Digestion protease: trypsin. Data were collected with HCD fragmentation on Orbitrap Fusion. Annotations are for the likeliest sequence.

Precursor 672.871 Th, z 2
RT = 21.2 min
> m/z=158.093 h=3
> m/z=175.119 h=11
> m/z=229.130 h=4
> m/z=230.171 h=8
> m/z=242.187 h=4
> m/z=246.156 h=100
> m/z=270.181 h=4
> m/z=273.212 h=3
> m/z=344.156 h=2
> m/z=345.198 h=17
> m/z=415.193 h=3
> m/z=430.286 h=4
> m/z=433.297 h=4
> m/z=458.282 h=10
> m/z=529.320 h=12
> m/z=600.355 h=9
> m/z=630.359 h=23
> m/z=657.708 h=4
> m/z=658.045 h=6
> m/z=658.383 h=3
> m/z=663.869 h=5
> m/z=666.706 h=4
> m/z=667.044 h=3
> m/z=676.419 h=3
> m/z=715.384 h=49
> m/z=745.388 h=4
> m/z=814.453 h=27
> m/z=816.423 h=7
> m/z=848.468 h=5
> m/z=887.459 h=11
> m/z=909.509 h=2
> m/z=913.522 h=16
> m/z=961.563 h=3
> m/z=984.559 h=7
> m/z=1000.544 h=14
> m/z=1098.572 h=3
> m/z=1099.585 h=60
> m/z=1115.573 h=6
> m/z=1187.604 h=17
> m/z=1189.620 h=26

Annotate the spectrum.
175.119 is y1 +R, 246.156 is y2 +A, 630.359 is y6, 745.388 is y7 +D, 816.423 is y8 +A, 887.459 is y9 +A, 1000.544 is y10 +L, 345.198 is b1 +[TMT6plex]-D, 458.282 is b2 +L, 529.320 is b3 +A, 600.355 is b4 +A, 715.384 is b5 +D, 814.453 is b6 +V, 913.522 is b7 +V, 984.559 is b8 +A, 1099.585 is b9 +D, 158.093 is y1-NH3, 229.130 is y2-NH3, 344.156 is y3-NH3, 415.193 is y4-NH3, 430.286 is a2, 663.869 is precursor-H2O++, 270.181 is internal-VVA, 230.171 is cleaved tag

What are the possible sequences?
1. [TMT6plex]-DLAADVVADAR: 99%

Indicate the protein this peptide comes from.
Pyruvate kinase (CHLRE_05g234700v5, A0A2K3DST4), residues 2262 to 2272.

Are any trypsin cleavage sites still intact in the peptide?
None present.